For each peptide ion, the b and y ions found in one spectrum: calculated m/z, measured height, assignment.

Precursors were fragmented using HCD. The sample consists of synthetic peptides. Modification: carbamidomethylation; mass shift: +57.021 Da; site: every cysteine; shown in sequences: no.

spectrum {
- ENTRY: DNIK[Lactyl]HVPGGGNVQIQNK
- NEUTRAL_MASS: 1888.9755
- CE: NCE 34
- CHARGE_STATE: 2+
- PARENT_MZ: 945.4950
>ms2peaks
147.113 (7.7) [y1]
230.077 (19.2) [b2]
261.156 (15.0) [y2]
343.161 (14.2) [b3]
502.298 (10.1) [y4]
543.277 (26.7) [b4]
680.336 (67.3) [b5]
779.405 (42.1) [b6]
1111.585 (100.0) [y11]
1210.654 (10.4) [y12]
1347.713 (9.1) [y13]
1388.692 (8.0) [b13]
}

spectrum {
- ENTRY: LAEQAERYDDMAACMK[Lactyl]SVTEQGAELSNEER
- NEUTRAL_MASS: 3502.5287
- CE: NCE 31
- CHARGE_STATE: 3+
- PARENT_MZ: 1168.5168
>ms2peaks
175.119 (17.0) [y1]
185.128 (5.1) [b2]
217.106 (4.1) [y3++]
304.162 (30.4) [y2]
314.171 (3.6) [b3]
433.204 (17.9) [y3]
442.230 (3.8) [b4]
481.241 (0.9) [b8++]
513.267 (3.7) [b5]
538.754 (0.5) [b9++]
547.247 (24.3) [y4]
566.765 (10.4) [y10++]
631.286 (0.8) [y11++]
634.279 (98.2) [y5]
642.309 (2.8) [b6]
661.788 (8.0) [b11++]
681.810 (6.0) [y12++]
697.306 (20.3) [b12++]
732.825 (7.9) [b13++]
747.363 (67.6) [y6]
774.860 (0.6) [y14++]
798.410 (8.6) [b7]
812.840 (4.1) [b14++]
874.919 (7.2) [y15++]
876.406 (70.8) [y7]
940.439 (5.7) [y16++]
947.443 (17.2) [y8]
961.474 (9.6) [b8]
1004.464 (100.0) [y9]
1021.934 (0.7) [b17++]
1076.501 (18.9) [b9]
1091.491 (2.0) [y19++]
1121.993 (0.5) [b19++]
1132.523 (57.1) [y10]
1157.011 (0.9) [y20++]
1191.528 (13.5) [b10]
1261.566 (35.8) [y11]
1279.054 (2.1) [b22++]
1322.568 (21.7) [b11]
1362.613 (72.2) [y12]
1393.605 (24.2) [b12]
1461.682 (15.0) [y13]
1464.642 (40.3) [b13]
1496.142 (1.7) [y25++]
1548.714 (30.4) [y14]
1665.216 (0.4) [b29++]
1748.830 (6.1) [y15]
1879.870 (0.8) [y16]
}

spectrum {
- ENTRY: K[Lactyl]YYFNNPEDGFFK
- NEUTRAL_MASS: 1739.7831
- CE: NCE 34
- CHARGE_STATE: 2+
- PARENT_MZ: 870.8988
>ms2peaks
147.113 (27.3) [y1]
294.181 (25.1) [y2]
364.187 (62.5) [b2]
441.250 (9.8) [y3]
498.271 (53.2) [y4]
527.250 (62.1) [b3]
613.298 (28.9) [y5]
742.341 (7.6) [y6]
839.393 (100.0) [y7]
953.436 (25.4) [y8]
1067.479 (25.8) [y9]
1214.548 (28.1) [y10]
1377.611 (43.7) [y11]
1540.674 (5.0) [y12]
}

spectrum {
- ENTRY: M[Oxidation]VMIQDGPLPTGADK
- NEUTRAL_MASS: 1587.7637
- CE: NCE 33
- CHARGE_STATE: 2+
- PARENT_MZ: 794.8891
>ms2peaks
147.113 (8.2) [y1]
247.111 (58.1) [b2]
262.140 (9.0) [y2]
333.177 (3.4) [y3]
378.152 (82.8) [b3]
390.198 (12.9) [y4]
491.236 (10.8) [b4]
491.246 (10.8) [y5]
588.299 (100.0) [y6]
701.383 (2.9) [y7]
734.321 (2.0) [b6]
798.436 (12.7) [y8]
855.457 (51.7) [y9]
970.484 (30.0) [y10]
1001.479 (1.6) [b9]
1098.532 (19.6) [b10]
1098.543 (19.6) [y11]
1211.627 (30.3) [y12]
1342.667 (26.5) [y13]
1441.736 (1.6) [y14]
}

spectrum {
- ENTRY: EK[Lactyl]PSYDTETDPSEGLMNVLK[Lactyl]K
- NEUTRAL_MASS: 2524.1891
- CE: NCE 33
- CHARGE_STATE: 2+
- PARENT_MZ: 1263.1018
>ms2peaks
147.113 (10.8) [y1]
330.166 (32.3) [b2]
347.229 (40.6) [y2]
460.313 (27.8) [y3]
559.381 (9.4) [y4]
673.424 (21.6) [y5]
776.320 (7.0) [b13++]
804.465 (15.1) [y6]
974.570 (21.4) [y8]
1098.522 (6.3) [y19++]
1103.613 (9.1) [y9]
1190.645 (6.2) [y10]
1287.698 (100.0) [y11]
1402.725 (16.1) [y12]
1503.772 (16.1) [y13]
1632.815 (6.0) [y14]
1733.863 (11.0) [y15]
}

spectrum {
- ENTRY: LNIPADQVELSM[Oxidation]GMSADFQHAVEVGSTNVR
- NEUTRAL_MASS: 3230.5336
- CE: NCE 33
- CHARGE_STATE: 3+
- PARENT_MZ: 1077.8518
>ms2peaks
175.119 (22.9) [y1]
228.134 (100.0) [b2]
274.187 (4.1) [y2]
341.218 (8.2) [b3]
388.230 (4.5) [y3]
584.807 (4.5) [y11++]
633.331 (30.6) [y6]
732.400 (22.6) [y7]
815.403 (3.4) [y15++]
858.919 (8.1) [y16++]
861.442 (38.2) [y8]
960.511 (32.7) [y9]
1026.467 (10.0) [y19++]
1031.548 (36.9) [y10]
1069.983 (22.8) [y20++]
1126.525 (8.0) [y21++]
1168.607 (30.2) [y11]
1191.047 (18.0) [y22++]
1296.666 (7.5) [y12]
1304.610 (10.1) [y24++]
1443.734 (13.2) [y13]
1446.169 (14.7) [y27++]
1558.761 (11.5) [y14]
1716.830 (4.2) [y16]
}

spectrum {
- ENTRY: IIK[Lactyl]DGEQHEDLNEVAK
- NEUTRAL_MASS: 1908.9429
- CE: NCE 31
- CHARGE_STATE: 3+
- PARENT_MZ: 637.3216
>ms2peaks
147.113 (23.0) [y1]
159.113 (0.6) [y3++]
218.150 (29.7) [y2]
227.175 (19.4) [b2]
317.218 (11.4) [y3]
337.198 (0.5) [y6++]
427.292 (7.5) [b3]
446.261 (2.8) [y4]
497.254 (1.5) [b8++]
527.762 (6.1) [y9++]
542.318 (0.5) [b4]
560.304 (8.1) [y5]
591.791 (1.5) [y10++]
599.340 (1.3) [b5]
673.388 (7.4) [y6]
684.823 (20.9) [y12++]
728.383 (0.2) [b6]
732.852 (0.7) [b12++]
742.337 (34.7) [y13++]
788.415 (6.9) [y7]
797.373 (1.1) [b13++]
842.395 (100.0) [y14++]
898.937 (21.6) [y15++]
917.457 (9.5) [y8]
993.500 (0.2) [b8]
1054.516 (11.9) [y9]
1122.543 (0.5) [b9]
1182.575 (3.0) [y10]
1237.570 (0.6) [b10]
1311.618 (1.4) [y11]
1350.654 (0.1) [b11]
1368.639 (3.6) [y12]
1483.666 (1.0) [y13]
1593.739 (0.2) [b13]
}

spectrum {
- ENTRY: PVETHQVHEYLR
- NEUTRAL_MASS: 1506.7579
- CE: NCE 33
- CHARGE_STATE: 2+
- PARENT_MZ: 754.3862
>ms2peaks
175.119 (46.4) [y1]
197.128 (63.6) [b2]
326.171 (26.2) [b3]
451.266 (28.0) [y3]
541.281 (31.7) [y8++]
564.278 (20.4) [b5]
580.309 (31.4) [y4]
591.804 (37.2) [y9++]
656.326 (24.0) [y10++]
692.336 (22.0) [b6]
705.860 (38.9) [y11++]
717.368 (71.1) [y5]
791.405 (21.9) [b7]
816.436 (63.5) [y6]
944.495 (100.0) [y7]
1081.554 (85.4) [y8]
1182.601 (35.4) [y9]
1311.644 (48.8) [y10]
}

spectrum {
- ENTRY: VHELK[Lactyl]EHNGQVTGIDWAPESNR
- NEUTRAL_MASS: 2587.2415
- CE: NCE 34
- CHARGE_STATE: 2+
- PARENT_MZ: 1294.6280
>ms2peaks
175.119 (16.2) [y1]
237.135 (35.7) [b2]
289.162 (5.2) [y2]
366.177 (62.2) [b3]
376.194 (20.7) [y3]
479.261 (21.7) [b4]
505.237 (2.1) [y4]
602.289 (84.0) [y5]
673.326 (32.2) [y6]
679.377 (29.6) [b5]
808.420 (30.9) [b6]
859.406 (100.0) [y7]
865.429 (2.2) [b15++]
890.922 (2.6) [y16++]
945.479 (14.1) [b7]
974.433 (29.7) [y8]
1055.501 (3.7) [y18++]
1059.522 (18.2) [b8]
1087.517 (5.5) [y9]
1112.043 (10.7) [y19++]
1116.543 (6.5) [b9]
1144.538 (20.5) [y10]
1176.564 (6.1) [y20++]
1244.602 (17.8) [b10]
1245.094 (4.3) [y21++]
1245.586 (42.8) [y11]
1343.670 (10.0) [b11]
1344.654 (23.0) [y12]
1472.713 (2.7) [y13]
1501.739 (2.8) [b13]
1529.734 (25.8) [y14]
1614.823 (5.1) [b14]
1643.777 (23.4) [y15]
1729.850 (11.8) [b15]
1780.836 (19.5) [y16]
1909.879 (11.5) [y17]
1915.930 (4.1) [b16]
1986.967 (4.4) [b17]
}

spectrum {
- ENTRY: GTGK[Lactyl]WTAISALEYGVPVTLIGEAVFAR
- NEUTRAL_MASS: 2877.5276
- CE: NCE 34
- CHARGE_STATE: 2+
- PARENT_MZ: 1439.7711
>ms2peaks
159.076 (7.2) [b2]
175.119 (48.2) [y1]
563.330 (20.8) [y5]
602.293 (15.2) [b5]
749.394 (12.7) [y7]
774.378 (9.1) [b7]
862.478 (12.1) [y8]
1272.731 (100.0) [y12]
1371.799 (12.1) [y13]
1428.821 (32.4) [y14]
1591.884 (18.9) [y15]
1720.927 (21.6) [y16]
1992.080 (21.3) [y19]
}

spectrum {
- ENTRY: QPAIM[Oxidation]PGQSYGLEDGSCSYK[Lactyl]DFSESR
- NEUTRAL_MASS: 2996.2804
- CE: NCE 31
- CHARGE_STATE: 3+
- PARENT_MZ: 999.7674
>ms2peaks
175.119 (27.6) [y1]
226.119 (3.9) [b2]
262.151 (55.7) [y2]
297.156 (0.9) [b3]
391.194 (40.5) [y3]
410.240 (7.4) [b4]
470.722 (6.6) [y7++]
478.226 (57.9) [y4]
552.254 (5.8) [y8++]
557.275 (53.3) [b5]
625.294 (62.3) [y5]
654.328 (3.7) [b6]
711.349 (13.0) [b7]
740.321 (100.0) [y6]
747.812 (5.2) [y12++]
839.408 (30.5) [b8]
869.847 (1.7) [y14++]
926.440 (20.7) [b9]
940.437 (46.7) [y7]
954.899 (0.8) [y16++]
1036.431 (1.6) [y17++]
1089.503 (22.0) [b10]
1103.500 (34.7) [y8]
1146.525 (15.1) [b11]
1190.532 (50.6) [y9]
1259.609 (12.5) [b12]
1351.073 (1.2) [y23++]
1388.651 (9.7) [b13]
1494.617 (16.5) [y12]
1503.678 (4.6) [b14]
1560.700 (0.7) [b15]
1647.732 (0.9) [b16]
}

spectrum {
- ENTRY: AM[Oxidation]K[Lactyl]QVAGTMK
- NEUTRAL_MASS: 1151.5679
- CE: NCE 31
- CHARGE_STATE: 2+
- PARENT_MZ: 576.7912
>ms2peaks
147.113 (31.8) [y1]
219.080 (37.0) [b2]
278.153 (23.7) [y2]
323.665 (0.6) [b5++]
359.184 (1.0) [b6++]
367.697 (0.2) [y7++]
379.201 (9.5) [y3]
387.694 (0.3) [b7++]
419.196 (23.8) [b3]
436.222 (43.0) [y4]
467.755 (16.3) [y8++]
507.260 (55.6) [y5]
541.273 (23.6) [y9++]
547.254 (12.0) [b4]
606.328 (48.6) [y6]
646.323 (5.2) [b5]
717.360 (22.8) [b6]
734.387 (49.7) [y7]
774.381 (0.8) [b7]
875.429 (1.0) [b8]
934.503 (100.0) [y8]
1006.470 (0.7) [b9]
1081.538 (0.6) [y9]
}

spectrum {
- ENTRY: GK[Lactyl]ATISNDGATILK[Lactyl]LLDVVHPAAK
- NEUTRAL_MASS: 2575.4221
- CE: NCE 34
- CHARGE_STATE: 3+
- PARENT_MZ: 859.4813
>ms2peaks
145.097 (1.8) [y3++]
147.113 (5.4) [y1]
218.150 (9.3) [y2]
258.145 (100.0) [b2]
272.160 (2.7) [b5++]
289.187 (7.0) [y3]
329.182 (50.8) [b3]
386.240 (87.7) [y4]
430.230 (17.6) [b4]
475.277 (1.3) [y9++]
523.299 (35.6) [y5]
531.819 (1.6) [y10++]
543.314 (5.3) [b5]
622.367 (18.7) [y6]
631.877 (2.1) [y11++]
688.419 (1.7) [y12++]
721.436 (24.4) [y7]
744.389 (1.4) [b7]
795.485 (2.3) [y14++]
836.462 (45.0) [y8]
859.416 (33.2) [b8]
949.547 (54.9) [y9]
974.049 (1.5) [y18++]
987.474 (1.7) [b10]
1017.565 (7.6) [y19++]
1062.631 (59.7) [y10]
1074.107 (1.7) [y20++]
1088.522 (2.6) [b11]
1124.631 (2.4) [y21++]
1160.150 (2.8) [y22++]
1201.606 (1.9) [b12]
1262.747 (47.8) [y11]
1314.690 (5.3) [b13]
1375.831 (52.5) [y12]
1488.915 (17.3) [y13]
1589.963 (18.6) [y14]
1661.000 (2.6) [y15]
1718.021 (4.8) [y16]
1833.048 (2.2) [y17]
}

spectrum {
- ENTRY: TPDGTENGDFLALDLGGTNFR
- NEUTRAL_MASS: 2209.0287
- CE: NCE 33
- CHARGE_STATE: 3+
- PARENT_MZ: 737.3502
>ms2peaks
175.119 (30.6) [y1]
322.187 (4.4) [y2]
326.164 (4.1) [y6++]
436.230 (5.4) [y3]
537.278 (5.2) [y4]
594.299 (26.2) [y5]
601.246 (5.1) [b6]
651.321 (100.0) [y6]
764.405 (43.0) [y7]
879.432 (54.0) [y8]
992.516 (18.9) [y9]
1063.553 (14.6) [y10]
}